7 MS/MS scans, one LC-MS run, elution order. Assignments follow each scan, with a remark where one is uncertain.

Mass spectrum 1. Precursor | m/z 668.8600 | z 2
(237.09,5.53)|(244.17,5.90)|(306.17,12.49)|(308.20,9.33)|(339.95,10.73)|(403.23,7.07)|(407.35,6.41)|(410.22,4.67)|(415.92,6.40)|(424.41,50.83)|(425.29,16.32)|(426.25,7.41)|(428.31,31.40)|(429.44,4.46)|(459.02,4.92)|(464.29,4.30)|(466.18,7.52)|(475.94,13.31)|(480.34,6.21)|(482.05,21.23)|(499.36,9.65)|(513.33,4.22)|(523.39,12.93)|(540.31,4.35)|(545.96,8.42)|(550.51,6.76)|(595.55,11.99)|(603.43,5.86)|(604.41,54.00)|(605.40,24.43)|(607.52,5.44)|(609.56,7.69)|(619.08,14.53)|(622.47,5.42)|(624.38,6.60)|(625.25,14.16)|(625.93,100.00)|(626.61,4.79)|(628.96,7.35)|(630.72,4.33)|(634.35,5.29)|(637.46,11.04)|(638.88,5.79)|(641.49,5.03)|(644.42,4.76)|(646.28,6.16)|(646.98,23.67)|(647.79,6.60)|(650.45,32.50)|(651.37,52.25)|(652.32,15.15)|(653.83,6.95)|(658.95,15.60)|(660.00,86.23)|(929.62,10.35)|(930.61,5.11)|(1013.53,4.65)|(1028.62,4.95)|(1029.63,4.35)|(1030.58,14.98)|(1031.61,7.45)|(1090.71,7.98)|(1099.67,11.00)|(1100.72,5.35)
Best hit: VHAVGPDREEVK selected as M+1
P(correct): 99%
Alternatives: n/a
Calculated mass: 1334.6943 Da
Intensity explained: 12%
Bond coverage: 7 of 11
Observed mass: 1335.705 Da (M+1 peak)
Peak identities:
619.08  y11++
595.55  b11++
1099.67  y10
929.62  y8
308.20  b3
545.96  b10++
1090.71  b10
550.51  y10++
407.35  b4
237.09  b2
1100.72  y10 iso1
930.61  y8 iso1
1028.62  y9
464.29  b5

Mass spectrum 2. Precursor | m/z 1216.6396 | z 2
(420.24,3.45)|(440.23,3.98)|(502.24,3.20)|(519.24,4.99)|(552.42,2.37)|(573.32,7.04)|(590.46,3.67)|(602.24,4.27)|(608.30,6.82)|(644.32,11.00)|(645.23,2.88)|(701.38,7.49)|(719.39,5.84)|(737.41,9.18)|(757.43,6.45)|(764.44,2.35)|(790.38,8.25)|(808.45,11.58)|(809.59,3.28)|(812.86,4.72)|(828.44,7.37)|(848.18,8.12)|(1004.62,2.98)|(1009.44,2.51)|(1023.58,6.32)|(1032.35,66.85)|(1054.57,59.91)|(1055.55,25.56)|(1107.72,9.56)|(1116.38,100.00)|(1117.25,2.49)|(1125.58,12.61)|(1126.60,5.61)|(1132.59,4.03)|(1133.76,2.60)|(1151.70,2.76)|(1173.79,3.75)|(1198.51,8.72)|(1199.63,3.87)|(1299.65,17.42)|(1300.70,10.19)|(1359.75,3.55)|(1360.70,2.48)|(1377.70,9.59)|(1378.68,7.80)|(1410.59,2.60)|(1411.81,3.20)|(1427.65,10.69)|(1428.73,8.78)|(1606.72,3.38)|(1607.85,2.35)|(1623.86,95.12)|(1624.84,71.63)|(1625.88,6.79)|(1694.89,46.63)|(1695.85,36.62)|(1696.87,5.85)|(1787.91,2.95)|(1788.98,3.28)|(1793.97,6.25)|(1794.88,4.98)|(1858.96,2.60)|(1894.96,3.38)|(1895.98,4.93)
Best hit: EAPAPATVAPVQSSAPEALAAQAQR selected as M+1
P(correct): 99%
Alternatives: n/a
Calculated mass: 2430.2503 Da
Intensity explained: 88%
Bond coverage: 16 of 24
From protein: LppC lipoprotein (BAE27_02580, A0A1E7YQA1)
Observed mass: 2431.265 Da (M+1 peak)
Peak identities:
1116.38  y23++
1623.86  y16
1624.84  y16 iso1
1032.35  y21++
1054.57  y10
1694.89  y17
1695.85  y17 iso1
1055.55  y10 iso1
1299.65  y13
1125.58  y11
808.45  b9
644.32  y6
1427.65  y14
1300.70  y13 iso1
1377.70  b15
737.41  b8
1428.73  y14 iso1
790.38  b9-H2O
848.18  y17++
1378.68  b15 iso1
828.44  y8
573.32  y5
757.43  y7
1793.97  y18
719.39  b8-H2O
1126.60  y11 iso1
519.24  b6-H2O
1794.88  y18 iso1
1132.59  b12
1359.75  b15-H2O
1606.72  y16-NH3
1894.96  y19
1788.98  b19 iso1
809.59  b9 iso1
502.24  y4
1004.62  b11
1787.91  b19
645.23  y6 iso1
1151.70  y24++
1133.76  b12 iso1
1858.96  b20
1607.85  y16-NH3 iso1

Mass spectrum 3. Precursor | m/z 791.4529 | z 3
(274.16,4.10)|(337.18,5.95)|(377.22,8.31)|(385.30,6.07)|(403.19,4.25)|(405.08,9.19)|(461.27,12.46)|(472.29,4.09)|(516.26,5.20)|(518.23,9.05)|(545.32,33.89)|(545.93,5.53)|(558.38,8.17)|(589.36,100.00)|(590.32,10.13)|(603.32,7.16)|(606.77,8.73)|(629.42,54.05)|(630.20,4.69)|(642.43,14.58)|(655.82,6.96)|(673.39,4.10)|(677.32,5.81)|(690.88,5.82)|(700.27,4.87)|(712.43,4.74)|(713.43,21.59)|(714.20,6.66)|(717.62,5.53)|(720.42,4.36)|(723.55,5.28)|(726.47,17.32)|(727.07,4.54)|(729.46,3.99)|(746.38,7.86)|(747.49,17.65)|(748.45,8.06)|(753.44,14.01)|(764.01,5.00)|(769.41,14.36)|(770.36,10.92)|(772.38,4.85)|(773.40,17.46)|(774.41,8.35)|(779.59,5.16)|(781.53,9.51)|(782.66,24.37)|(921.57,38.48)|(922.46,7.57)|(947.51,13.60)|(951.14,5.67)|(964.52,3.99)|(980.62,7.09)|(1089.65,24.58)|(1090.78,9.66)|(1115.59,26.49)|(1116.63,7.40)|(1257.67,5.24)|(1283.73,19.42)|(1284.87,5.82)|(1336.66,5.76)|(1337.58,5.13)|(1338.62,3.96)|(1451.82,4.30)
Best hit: [+43.0058]-VAAKPTPAPAPAPAPAPAPIAPVEK
P(correct): 30%
Alternatives: n/a
Observed mass: 2371.337 Da
Peak identities:
629.42  y13++
921.57  y9
545.32  y11++
1115.59  b12 or y24++
1089.65  y11
713.43  y15++
1283.73  b14
726.47  b16++
642.43  b14++
753.44  y7
947.51  b10
461.27  y9++
1090.78  y11 iso1
606.77  b13++
377.22  y7++
558.38  b12++
922.46  y9 iso1
980.62  y21++
385.30  a4
1284.87  b14 iso1
690.88  b15++
951.14  b21++
1257.67  y13
779.59  b8
1451.82  b16
472.29  y4

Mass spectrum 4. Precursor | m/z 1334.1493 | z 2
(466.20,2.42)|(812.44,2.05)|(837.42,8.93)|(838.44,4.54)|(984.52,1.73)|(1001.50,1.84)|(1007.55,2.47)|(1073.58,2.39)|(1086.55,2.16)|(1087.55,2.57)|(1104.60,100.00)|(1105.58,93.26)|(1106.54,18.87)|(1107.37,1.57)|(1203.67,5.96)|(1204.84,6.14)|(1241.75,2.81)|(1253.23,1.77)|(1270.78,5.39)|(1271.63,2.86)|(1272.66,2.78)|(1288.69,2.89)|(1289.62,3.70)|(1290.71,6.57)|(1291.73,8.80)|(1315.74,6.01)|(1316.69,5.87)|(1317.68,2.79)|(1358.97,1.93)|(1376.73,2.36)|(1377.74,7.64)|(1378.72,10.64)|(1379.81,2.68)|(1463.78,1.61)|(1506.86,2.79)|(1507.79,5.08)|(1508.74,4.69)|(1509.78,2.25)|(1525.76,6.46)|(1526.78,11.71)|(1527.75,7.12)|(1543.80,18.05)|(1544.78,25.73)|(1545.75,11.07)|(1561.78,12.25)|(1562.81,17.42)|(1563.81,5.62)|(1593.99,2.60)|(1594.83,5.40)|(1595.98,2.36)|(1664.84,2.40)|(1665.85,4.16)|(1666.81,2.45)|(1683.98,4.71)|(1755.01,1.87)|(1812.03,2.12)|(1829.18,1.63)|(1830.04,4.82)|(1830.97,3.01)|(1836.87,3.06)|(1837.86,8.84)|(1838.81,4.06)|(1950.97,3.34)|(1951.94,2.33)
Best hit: TSN[+0.9840]ALASALGDASESSVPGLGQADYQR selected as M+1
P(correct): 60%
Alternatives: TSNALASALGDASESSVPGLGQADYQR selected as M+2 (30%)
The extra dalton could be deamidation or an isotope peak.
From protein: Cell division coordinator CpoB (cpoB, A0A1E7YUB1)
Observed mass: 2666.284 Da (M+1 peak)
Peak identities (top candidate):
1104.60  y10
1544.78  b17-H2O
1562.81  b17
837.42  y7
1377.74  y13
1290.71  y12
1203.67  y11
1563.81  b17 iso1
1830.04  b20
838.44  y7 iso1
1289.62  b14
1836.87  y18
1830.97  b20 iso1
1506.86  y14
1087.55  y10-NH3
1007.55  y9
466.20  y3
1664.84  y16
1073.58  b12
1376.73  b15
1086.55  y10-H2O
1812.03  b20-H2O
812.44  b9-H2O
984.52  b11-H2O
1463.78  b16

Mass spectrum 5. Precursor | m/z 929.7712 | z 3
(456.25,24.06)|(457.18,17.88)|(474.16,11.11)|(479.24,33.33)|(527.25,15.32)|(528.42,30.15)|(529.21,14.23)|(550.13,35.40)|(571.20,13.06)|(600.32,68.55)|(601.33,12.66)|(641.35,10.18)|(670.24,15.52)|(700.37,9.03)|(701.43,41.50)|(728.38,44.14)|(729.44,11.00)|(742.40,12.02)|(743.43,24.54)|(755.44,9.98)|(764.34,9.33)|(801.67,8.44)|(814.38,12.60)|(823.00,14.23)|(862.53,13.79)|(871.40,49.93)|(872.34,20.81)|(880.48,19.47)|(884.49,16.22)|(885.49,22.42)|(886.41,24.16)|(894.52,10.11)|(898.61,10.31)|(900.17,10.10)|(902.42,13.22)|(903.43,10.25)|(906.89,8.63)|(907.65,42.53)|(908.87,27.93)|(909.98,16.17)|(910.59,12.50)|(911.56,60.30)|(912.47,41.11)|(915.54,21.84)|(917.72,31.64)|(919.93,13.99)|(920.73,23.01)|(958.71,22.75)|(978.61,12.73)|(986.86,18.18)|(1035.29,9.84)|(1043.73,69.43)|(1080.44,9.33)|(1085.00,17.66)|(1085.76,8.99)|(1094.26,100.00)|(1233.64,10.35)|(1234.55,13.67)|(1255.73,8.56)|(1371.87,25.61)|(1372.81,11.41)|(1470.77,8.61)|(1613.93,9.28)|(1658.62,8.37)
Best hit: MQTQATNYADQFAGMTVGGLTPAQER selected as M+1
P(correct): 60%
Alternatives: n/a
Observed mass: 2786.292 Da (M+1 peak)
Peak identities:
1094.26  b21++
1043.73  b20++
600.32  y5
871.40  y8
701.43  y6
958.71  b18++
872.34  y8 iso1
880.48  b16++ or y17-H2O++
986.86  b19++
1085.00  b21-H2O++
1234.55  b11-H2O
601.33  y5 iso1
814.38  y7
755.44  b14-H2O++
764.34  b14++
1470.77  b13
1658.62  b15

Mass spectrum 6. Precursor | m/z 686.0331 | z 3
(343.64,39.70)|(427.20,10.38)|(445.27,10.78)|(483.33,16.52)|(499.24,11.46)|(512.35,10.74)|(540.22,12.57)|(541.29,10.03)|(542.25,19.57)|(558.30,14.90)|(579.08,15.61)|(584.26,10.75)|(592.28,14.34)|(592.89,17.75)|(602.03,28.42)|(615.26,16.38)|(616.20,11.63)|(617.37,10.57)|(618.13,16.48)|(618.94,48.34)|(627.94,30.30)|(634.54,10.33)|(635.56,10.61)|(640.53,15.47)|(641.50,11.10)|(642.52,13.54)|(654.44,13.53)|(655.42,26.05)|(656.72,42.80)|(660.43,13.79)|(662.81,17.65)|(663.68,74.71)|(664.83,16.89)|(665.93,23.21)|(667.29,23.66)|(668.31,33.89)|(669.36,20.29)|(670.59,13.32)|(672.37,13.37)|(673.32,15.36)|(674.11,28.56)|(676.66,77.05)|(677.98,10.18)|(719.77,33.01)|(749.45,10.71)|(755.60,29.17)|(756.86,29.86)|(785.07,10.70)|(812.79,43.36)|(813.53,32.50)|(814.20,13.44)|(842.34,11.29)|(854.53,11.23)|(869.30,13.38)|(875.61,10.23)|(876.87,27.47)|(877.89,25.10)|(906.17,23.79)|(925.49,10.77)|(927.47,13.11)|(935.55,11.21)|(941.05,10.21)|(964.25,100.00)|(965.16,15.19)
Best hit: KGDELEAVVLSIDPERER selected as M+1
P(correct): 99%
Alternatives: n/a
Calculated mass: 2054.0644 Da
Intensity explained: 27%
Bond coverage: 9 of 17
From protein: 30S ribosomal protein S1 (BAE27_06585, A0A1E7YN56)
Observed mass: 2055.077 Da (M+1 peak)
Peak identities:
964.25  y17++
618.94  b12-H2O++
656.72  y11++
343.64  y5++
813.53  y14++
627.94  b12++ or b17+++
756.86  y13++
672.37  b6
842.34  b8
935.55  y16++
941.05  b17++

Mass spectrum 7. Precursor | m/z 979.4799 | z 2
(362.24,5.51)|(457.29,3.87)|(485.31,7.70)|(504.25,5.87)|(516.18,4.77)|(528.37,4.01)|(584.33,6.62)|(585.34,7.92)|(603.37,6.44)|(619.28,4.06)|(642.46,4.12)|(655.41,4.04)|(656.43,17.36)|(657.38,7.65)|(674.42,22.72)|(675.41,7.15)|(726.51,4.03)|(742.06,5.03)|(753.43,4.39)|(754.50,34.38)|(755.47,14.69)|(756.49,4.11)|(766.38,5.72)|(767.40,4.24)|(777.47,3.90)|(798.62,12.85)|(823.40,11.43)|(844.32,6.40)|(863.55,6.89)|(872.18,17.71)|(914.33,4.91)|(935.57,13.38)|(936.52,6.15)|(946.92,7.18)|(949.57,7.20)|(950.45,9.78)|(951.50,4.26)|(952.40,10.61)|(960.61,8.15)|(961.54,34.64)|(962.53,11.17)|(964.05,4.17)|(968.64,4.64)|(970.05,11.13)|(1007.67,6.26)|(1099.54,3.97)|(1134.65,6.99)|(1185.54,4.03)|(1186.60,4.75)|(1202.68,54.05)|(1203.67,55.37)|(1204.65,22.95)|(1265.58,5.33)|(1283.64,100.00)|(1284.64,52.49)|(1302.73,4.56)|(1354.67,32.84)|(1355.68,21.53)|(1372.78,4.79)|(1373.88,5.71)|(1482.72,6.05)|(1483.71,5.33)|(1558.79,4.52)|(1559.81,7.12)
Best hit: TLFLQAPSFEGFDGGAGSR selected as M+1
P(correct): 99%
Alternatives: n/a
Calculated mass: 1955.9377 Da
Intensity explained: 54%
Bond coverage: 11 of 18
Observed mass: 1956.945 Da (M+1 peak)
Peak identities:
1283.64  y13
1284.64  y13 iso1
754.50  b7-NH3
1354.67  y14
674.42  b6
1355.68  y14 iso1
872.18  y17++
656.43  b6-H2O
755.47  b7-NH3 iso1
798.62  y16++
823.40  y9
970.05  precursor-H2O++
952.40  y10
585.34  b5-H2O
675.41  b6 iso1
1134.65  b10
603.37  b5
504.25  y6
766.38  y8
362.24  b3
1265.58  y13-H2O
1186.60  y12
753.43  b7-H2O
642.46  y13++
619.28  y7
1099.54  y11
457.29  b4-H2O

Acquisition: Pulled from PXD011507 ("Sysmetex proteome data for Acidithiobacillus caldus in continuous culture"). Organism of origin: Acidithiobacillus caldus. The sample: strain: DSM 8584; genome: GCF_000175575.2; setting: axenic continuous culture, 38 °C; medium: Mackintosh basal salt medium with 5 mM potassium tetrathionate, pH 2.0. The proteins underwent trypsin digestion. Acquisition details: instrument LTQ Orbitrap Elite, fragmentation CID. Fragment m/z values are accurate only to about 0.5.